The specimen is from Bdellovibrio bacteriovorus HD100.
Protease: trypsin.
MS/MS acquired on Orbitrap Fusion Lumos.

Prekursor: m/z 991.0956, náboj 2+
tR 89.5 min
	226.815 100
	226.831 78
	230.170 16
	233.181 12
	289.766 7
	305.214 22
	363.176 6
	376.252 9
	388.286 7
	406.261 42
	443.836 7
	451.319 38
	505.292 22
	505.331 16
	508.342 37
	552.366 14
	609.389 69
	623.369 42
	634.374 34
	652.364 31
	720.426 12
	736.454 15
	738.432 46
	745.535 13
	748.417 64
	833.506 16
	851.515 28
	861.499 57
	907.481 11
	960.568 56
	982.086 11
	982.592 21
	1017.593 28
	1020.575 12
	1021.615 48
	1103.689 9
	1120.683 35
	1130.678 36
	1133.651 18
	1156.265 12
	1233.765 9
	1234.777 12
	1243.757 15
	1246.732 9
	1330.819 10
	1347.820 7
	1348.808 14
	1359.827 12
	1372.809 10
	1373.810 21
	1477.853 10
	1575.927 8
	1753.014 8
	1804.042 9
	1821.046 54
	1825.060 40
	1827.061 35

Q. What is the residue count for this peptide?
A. 13 residues.

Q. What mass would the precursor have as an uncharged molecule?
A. 1980.177 Da, i.e. (m/z − 1.00728) × 2.

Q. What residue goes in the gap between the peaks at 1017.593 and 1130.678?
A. The step is 113.085; leucine or isoleucine (L/I) has residue mass 113.084 and matches it.

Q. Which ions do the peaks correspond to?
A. 305.214 -> tag ion | 406.261 -> b1 | 451.319 -> y1 | 505.331 -> b2 | 552.366 -> y2 | 609.389 -> y3 | 634.374 -> b3 | 720.426 -> y4-H2O | 738.432 -> y4 | 748.417 -> b4 | 833.506 -> y5-H2O | 851.515 -> y5 | 861.499 -> b5 | 960.568 -> b6 | 982.086 -> precursor-H2O++ | 982.592 -> precursor-NH3++ | 1017.593 -> b7 | 1021.615 -> y7 | 1120.683 -> y8 | 1130.678 -> b8 | 1233.765 -> y9 | 1234.777 -> y9 13C | 1243.757 -> b9 | 1347.820 -> y10 | 1372.809 -> b10 | 1575.927 -> y12

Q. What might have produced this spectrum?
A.
1) [TMTpro]-TVENIVGLIEGTK[TMTpro], probability 99%

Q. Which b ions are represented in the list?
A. b1, b2, b3, b4, b5, b6, b7, b8, b9 and b10.

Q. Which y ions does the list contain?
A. y1, y2, y3, y4, y5, y7, y8, y9, y10 and y12.

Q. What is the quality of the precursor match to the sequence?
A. The calculated m/z equals 991.0949; accordingly, the error equals +0.7 ppm.

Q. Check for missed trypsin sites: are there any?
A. No missed sites.